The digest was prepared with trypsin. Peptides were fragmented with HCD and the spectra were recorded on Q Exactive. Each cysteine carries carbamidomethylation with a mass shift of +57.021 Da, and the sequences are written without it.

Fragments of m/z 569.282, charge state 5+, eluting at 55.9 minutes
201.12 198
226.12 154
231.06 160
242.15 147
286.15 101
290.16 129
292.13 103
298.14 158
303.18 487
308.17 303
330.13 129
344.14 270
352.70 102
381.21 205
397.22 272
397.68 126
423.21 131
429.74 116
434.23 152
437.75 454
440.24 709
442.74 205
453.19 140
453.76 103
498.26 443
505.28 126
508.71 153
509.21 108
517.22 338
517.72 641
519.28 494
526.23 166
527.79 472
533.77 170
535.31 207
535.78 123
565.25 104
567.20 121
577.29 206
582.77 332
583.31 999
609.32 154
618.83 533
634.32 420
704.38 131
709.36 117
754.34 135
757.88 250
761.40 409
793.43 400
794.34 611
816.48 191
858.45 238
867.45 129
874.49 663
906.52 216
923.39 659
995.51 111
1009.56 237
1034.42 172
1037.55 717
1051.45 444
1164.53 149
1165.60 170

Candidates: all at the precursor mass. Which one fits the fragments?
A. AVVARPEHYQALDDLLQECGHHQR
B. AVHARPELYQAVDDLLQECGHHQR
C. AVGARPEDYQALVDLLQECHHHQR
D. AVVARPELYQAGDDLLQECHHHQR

Answer: B
Tally of matched b and y ions: 12 for A, 23 for B, 4 for C and 4 for D.

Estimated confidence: 99%
Ion assignments: 303.18 y2, 440.24 y3, 577.29 y4, 634.32 y5, 794.34 y6, 397.68 y6^2, 923.39 y7, 1051.45 y8, 526.23 y8^2, 1164.53 y9, 582.77 y9^2, 754.34 y12^2, 308.17 b3, 535.31 b5, 761.40 b7, 381.21 b7^2, 874.49 b8, 437.75 b8^2, 1037.55 b9, 519.28 b9^2, 1165.60 b10, 583.31 b10^2, 618.83 b11^2, 286.15 y2-NH3, 423.21 y3-NH3, 453.19 y7-H2O^2, 1034.42 y8-NH3, 517.22 y8-H2O^2, 517.72 y8-NH3^2, 290.16 b3-H2O, 1009.56 a9, 231.06 internal DD, 242.15 internal LQ, 292.13 internal YQ, 330.13 internal VDD, 344.14 internal DDL